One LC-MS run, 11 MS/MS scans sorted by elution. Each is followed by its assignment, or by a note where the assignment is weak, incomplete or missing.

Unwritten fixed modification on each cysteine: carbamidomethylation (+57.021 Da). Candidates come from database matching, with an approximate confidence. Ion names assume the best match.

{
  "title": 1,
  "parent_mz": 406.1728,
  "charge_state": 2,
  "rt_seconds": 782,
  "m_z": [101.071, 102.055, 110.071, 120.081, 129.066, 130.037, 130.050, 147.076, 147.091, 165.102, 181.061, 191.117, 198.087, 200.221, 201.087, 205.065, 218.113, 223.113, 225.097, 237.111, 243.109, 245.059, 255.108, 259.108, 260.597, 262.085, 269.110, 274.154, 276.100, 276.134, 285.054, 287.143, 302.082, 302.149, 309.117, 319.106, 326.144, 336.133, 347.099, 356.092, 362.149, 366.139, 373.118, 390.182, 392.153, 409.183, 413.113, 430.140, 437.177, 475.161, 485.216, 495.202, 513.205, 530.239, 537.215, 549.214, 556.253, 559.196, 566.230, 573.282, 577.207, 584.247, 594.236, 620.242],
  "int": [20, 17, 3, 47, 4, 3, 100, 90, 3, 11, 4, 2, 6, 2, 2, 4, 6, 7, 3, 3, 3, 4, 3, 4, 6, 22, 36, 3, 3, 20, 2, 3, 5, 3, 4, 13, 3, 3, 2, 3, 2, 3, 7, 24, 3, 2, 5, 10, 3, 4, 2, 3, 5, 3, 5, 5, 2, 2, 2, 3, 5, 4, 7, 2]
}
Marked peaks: 101.07 is imm(Q), 120.08 is imm(F), 129.07 is y1-H2O, 130.05 is y1-NH3, 147.08 is y1, 201.09 is y2-NH3, 205.07 is int. M(ox)G, 218.11 is y2, 243.11 is int. QN, 259.11 is b2-NH3, 262.09 is int. NM(ox), 276.10 is int. M(ox)GA, 276.13 is b2, 319.11 is int. NM(ox)G, 390.18 is b3, 530.24 is b5-CH4SO, 537.22 is b4, 577.21 is b5-NH3, 594.24 is b5
Leading candidate: FQNM(ox)GAQ
Probability correct: 98%
Lower-ranked matches: none
Calculated mass: 810.3330 Da
Intensity explained: 64%
Cleavages seen: 5 of 6
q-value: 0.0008
Order not shown by the fragments: F1-Q2

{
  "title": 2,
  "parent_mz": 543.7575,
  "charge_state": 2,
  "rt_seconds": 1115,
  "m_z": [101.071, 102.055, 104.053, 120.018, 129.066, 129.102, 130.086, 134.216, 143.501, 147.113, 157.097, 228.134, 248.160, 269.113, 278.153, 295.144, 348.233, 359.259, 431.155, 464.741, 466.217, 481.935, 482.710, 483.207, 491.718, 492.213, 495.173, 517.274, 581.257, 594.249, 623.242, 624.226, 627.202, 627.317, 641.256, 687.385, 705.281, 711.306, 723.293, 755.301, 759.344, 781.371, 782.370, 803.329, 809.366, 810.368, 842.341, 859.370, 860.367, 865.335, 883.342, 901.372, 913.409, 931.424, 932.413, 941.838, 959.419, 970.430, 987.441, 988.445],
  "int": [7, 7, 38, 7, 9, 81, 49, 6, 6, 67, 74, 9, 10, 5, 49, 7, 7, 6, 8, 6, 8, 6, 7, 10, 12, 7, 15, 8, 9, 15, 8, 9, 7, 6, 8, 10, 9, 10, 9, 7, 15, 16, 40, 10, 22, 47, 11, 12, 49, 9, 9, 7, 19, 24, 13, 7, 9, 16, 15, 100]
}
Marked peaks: 101.07 is int. GA-CO, 102.06 is imm(E), 104.05 is imm(M), 129.07 is int. GA, 129.10 is a2, 130.09 is y1-NH3, 147.11 is y1, 157.10 is b2, 228.13 is b3, 278.15 is y2, 581.26 is b6, 781.37 is a8, 809.37 is b8, 987.44 is y9
Leading candidate: VGATTEVEMK plus a sodium ion in place of a proton (+21.982 Da), site not determined
Probability correct: 90%
Lower-ranked matches: none

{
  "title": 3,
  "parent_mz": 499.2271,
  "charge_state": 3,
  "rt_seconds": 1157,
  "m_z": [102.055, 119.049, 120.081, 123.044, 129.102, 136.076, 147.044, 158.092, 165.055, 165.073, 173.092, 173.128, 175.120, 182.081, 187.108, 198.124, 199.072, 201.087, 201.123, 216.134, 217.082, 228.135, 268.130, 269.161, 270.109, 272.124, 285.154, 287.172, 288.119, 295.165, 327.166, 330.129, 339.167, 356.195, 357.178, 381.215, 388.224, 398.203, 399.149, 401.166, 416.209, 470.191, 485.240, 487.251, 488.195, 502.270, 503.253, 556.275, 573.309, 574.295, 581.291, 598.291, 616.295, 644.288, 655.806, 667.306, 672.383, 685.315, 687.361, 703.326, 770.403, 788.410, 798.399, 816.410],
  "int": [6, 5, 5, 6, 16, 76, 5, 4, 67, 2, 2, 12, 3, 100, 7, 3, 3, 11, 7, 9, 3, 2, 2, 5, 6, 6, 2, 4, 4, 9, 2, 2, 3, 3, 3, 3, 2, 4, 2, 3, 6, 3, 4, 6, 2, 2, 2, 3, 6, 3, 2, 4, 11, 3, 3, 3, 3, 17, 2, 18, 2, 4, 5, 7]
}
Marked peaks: 102.06 is imm(E), 158.09 is a2, 175.12 is y1, 388.22 is y3, 485.24 is y4-NH3, 487.25 is y9 2+, 502.27 is y4, 556.28 is y5-NH3, 573.31 is y5, 655.81 is y12 2+, 672.38 is y6
Leading candidate: NAGEEDSVVANNVR with a sodium ion in place of a proton (+21.982 Da) (unlocalised)
Probability correct: 40%
Lower-ranked matches: none

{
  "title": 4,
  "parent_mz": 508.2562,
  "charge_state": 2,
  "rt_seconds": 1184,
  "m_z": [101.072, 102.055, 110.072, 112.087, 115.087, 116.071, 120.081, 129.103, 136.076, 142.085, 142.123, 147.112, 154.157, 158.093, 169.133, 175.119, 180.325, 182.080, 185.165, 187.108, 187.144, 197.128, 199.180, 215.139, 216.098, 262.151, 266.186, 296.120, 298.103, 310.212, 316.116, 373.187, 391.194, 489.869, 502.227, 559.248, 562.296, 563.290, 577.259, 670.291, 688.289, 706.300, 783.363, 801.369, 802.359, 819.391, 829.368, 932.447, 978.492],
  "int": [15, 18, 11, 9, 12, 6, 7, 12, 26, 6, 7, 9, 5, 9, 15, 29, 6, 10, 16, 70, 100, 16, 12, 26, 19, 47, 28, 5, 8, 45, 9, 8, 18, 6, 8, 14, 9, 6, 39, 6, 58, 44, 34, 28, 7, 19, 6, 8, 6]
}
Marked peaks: nothing assigned
Leading candidate: not identified

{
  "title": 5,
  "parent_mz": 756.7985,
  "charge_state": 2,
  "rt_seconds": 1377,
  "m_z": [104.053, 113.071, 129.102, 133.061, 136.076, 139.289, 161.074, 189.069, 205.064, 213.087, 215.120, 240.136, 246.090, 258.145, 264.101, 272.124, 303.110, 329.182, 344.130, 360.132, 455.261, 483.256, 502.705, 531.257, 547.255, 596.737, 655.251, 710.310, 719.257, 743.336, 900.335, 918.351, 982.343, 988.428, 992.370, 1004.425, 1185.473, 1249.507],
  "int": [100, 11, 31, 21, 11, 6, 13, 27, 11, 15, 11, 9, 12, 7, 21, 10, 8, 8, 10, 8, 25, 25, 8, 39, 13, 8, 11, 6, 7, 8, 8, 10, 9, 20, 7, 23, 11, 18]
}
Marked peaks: 104.05 is imm(M), 133.06 is y2, 161.07 is int. GM-CO, 189.07 is int. GM, 205.06 is int. M(ox)G, 213.09 is int. PD, 240.14 is b2-H2O, 246.09 is y3-H2O, 258.15 is b2, 264.10 is y3, 272.12 is int. EAA, 303.11 is y4-H2O, 329.18 is b3, 344.13 is int. MPD, 502.71 is b10 2+, 531.26 is b5, 596.74 is b12 2+, 743.34 is b7, 918.35 is y11-CH4SO, 982.34 is y11, 1004.43 is b10, 1249.51 is b13
Leading candidate: KEAAMPDM(ox)GGMGGMGG
Probability correct: 65%
Lower-ranked matches: KEAAMPDMGGM(ox)GGMGG, probability 35%

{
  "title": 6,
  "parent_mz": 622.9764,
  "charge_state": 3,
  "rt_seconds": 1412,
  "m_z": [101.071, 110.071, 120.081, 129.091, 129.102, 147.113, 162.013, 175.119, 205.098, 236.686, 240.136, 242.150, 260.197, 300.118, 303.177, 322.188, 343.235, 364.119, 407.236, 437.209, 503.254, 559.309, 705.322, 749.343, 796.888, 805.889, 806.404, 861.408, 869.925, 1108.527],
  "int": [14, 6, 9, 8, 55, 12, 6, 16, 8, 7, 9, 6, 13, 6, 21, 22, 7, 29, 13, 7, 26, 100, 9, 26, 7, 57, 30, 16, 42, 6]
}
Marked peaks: 101.07 is imm(Q), 120.08 is b2-H2O 2+, 175.12 is y1, 240.14 is b2-NH3, 303.18 is y2, 503.25 is y4, 749.34 is y13 2+, 796.89 is y14-H2O 2+, 805.89 is y14 2+, 861.41 is y15-NH3 2+, 869.93 is y15 2+
Leading candidate: KQISNLQQSISDAEQR plus a sodium ion in place of a proton (+21.982 Da), site not determined
Probability correct: 40%
Lower-ranked matches: none

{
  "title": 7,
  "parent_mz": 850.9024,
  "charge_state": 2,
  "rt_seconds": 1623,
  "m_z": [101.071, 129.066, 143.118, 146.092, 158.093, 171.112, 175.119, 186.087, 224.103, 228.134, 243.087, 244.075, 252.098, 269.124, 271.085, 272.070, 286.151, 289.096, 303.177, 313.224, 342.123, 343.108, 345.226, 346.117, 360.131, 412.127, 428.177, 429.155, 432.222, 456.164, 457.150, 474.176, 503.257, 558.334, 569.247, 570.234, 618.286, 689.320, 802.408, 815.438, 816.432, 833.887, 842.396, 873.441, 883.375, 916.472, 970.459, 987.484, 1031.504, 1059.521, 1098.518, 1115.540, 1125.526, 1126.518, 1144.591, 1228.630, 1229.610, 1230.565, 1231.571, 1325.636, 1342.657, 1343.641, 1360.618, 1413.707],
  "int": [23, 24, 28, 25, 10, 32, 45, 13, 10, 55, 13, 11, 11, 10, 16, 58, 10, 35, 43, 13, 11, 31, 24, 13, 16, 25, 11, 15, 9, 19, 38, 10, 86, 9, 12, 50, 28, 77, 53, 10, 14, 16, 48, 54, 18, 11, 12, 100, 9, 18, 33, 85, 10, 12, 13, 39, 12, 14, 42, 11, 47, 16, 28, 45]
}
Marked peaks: 143.12 is a2, 158.09 is y1-NH3, 171.11 is b2, 175.12 is y1, 228.13 is b3, 345.23 is y3, 558.33 is y5, 816.43 is y7, 842.40 is precursor-NH3 2+, 1059.52 is y9, 1231.57 is y11, 1360.62 is y12
Leading candidate: VAGLEGDNEEQ(deam)NVGIR
Probability correct: 60%
Lower-ranked matches: VAGLEGDN(deam)EEQNVGIR, probability 30%; VAGLEGDNEEQN(deam)VGIR, probability 5%

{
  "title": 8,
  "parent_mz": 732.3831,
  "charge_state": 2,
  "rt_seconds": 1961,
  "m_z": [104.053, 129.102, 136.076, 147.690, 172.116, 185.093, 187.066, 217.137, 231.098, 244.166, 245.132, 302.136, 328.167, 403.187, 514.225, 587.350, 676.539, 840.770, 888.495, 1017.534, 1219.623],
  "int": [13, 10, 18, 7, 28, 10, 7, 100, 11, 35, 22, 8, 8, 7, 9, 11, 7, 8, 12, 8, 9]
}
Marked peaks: 104.05 is imm(M), 129.10 is y1-H2O, 217.14 is a2, 231.10 is int. TE, 244.17 is y2, 245.13 is b2, 302.14 is int. TEA, 328.17 is b3-H2O, 587.35 is y5, 888.50 is y8, 1017.53 is y9, 1219.62 is y11
Leading candidate: MITTEAMVTELPK
Probability correct: 85%
Lower-ranked matches: none
Calculated mass: 1462.7411 Da
Intensity explained: 71%
Cleavages seen: 5 of 12
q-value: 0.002
Order not shown by the fragments: M1-I2, A6-V8, T9-L11, P12-K13

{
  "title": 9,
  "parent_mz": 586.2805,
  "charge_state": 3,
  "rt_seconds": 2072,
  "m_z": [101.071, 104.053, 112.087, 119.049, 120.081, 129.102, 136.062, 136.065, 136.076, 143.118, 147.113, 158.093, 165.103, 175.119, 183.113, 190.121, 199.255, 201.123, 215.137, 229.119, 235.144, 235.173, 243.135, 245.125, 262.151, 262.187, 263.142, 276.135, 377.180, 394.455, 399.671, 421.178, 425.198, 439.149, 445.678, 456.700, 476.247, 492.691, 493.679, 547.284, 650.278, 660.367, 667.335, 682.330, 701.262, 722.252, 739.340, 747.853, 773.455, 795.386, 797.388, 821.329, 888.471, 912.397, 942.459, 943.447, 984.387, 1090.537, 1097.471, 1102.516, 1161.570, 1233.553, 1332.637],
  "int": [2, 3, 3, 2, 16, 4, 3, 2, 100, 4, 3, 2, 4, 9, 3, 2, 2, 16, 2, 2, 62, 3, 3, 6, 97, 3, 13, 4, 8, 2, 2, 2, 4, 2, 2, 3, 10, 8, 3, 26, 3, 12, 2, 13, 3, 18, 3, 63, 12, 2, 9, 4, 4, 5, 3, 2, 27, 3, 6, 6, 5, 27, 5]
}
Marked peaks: nothing assigned
Leading candidate: none found

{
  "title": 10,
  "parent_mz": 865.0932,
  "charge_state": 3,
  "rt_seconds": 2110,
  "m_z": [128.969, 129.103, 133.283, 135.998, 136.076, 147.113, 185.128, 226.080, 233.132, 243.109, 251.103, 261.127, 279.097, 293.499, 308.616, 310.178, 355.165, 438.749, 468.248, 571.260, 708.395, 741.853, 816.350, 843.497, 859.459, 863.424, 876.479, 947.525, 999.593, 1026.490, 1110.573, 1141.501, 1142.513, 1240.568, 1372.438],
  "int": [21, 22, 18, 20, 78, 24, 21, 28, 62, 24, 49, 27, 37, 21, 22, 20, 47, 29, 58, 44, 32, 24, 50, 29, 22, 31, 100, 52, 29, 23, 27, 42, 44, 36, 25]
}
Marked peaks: 129.10 is y1-H2O, 136.08 is imm(Y), 147.11 is y1, 243.11 is int. NQ, 251.10 is a2, 279.10 is b2, 310.18 is y2, 438.75 is y8 2+, 468.25 is int. PAGEI, 571.26 is b10 2+, 708.40 is y6, 741.85 is b13 2+, 816.35 is b7, 859.46 is y8-NH3, 876.48 is y8, 947.53 is y9, 1026.49 is b9, 1110.57 is y10, 1141.50 is b10, 1142.51 is b10 isotope, 1240.57 is b11
Leading candidate: DYLEAHSPIDVNQYAPAGEIVYK as its M+1 isotope
Probability correct: 99%
Lower-ranked matches: none
Calculated mass: 2591.2544 Da
Intensity explained: 68%
Cleavages seen: 11 of 22
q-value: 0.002
Order not shown by the fragments: D1-Y2, L3-S7, P8-I9, N12-Q13, P16-A17, G18-V21

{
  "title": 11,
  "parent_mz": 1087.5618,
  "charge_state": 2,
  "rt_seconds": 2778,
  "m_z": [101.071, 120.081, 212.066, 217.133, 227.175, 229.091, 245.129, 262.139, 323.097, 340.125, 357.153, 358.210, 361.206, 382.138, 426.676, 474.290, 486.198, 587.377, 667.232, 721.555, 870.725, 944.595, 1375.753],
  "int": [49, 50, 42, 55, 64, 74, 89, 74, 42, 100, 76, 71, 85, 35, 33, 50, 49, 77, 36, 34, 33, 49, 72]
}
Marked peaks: 101.07 is imm(Q), 120.08 is imm(F), 212.07 is b2-NH3, 217.13 is int. PF-CO, 227.18 is int. IL, 229.09 is b2, 245.13 is int. PF, 262.14 is y2, 340.13 is b3-NH3, 357.15 is b3, 358.21 is int. PFI, 361.21 is y3, 474.29 is y4, 486.20 is b4, 587.38 is y5, 944.60 is y8
Leading candidate: NNQEAGSVDLDSPFILLVDK
Probability correct: 90%
Lower-ranked matches: none
Calculated mass: 2173.0903 Da
Intensity explained: 79%
Cleavages seen: 8 of 19
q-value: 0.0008
Order not shown by the fragments: A5-S12, P13-I15, D19-K20

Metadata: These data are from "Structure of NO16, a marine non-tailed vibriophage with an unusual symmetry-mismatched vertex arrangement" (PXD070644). The study covers Vibrio anguillarum and Elsinorevirus NO16. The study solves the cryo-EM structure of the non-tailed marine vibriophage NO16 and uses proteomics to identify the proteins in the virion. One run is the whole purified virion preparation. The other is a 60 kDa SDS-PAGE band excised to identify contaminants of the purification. Sample details: material: SDS-PAGE gel band (60 kDa) of purified phage preparation; extract: in-gel trypsin digestion. The peptides come from proteins digested with trypsin. The spectra come from Orbitrap Exploris 240, and fragmentation was by HCD.